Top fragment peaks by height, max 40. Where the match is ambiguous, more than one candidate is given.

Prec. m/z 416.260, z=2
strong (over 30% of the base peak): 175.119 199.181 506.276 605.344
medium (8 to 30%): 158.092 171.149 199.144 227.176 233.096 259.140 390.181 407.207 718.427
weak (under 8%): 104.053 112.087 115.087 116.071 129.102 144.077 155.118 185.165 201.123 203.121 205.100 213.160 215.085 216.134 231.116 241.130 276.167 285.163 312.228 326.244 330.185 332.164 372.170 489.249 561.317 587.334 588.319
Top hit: LIVVMTR, probability 99%
Mods: none
Calculated mass: 830.5048 Da
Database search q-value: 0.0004
Fragment matches: 175.12 -> y1 +R, 276.17 -> y2 +T, 407.21 -> y3 +M, 506.28 -> y4 +V, 605.34 -> y5 +V, 718.43 -> y6 +I, 227.18 -> b2 +LI, 326.24 -> b3 +V, 158.09 -> y1-NH3, 259.14 -> y2-NH3, 390.18 -> y3-NH3, 489.25 -> y4-NH3, 587.33 -> y5-H2O, 588.32 -> y5-NH3, 199.18 -> a2, 171.15 -> int VV-CO, 185.17 -> int IV-CO, 199.14 -> int VV, 203.12 -> int VM-CO, 205.10 -> int MT-CO, 213.16 -> int IV, 215.09 -> int MT-H2O, 231.12 -> int VM, 233.10 -> int MT, 312.23 -> int IVV, 330.19 -> int VVM, 332.16 -> int VMT, 104.05 -> Imm-M, 112.09 -> Imm-R-NH3

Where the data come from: Enzymatic digestion was performed using trypsin. Fragmentation: HCD; instrument: Orbitrap Fusion.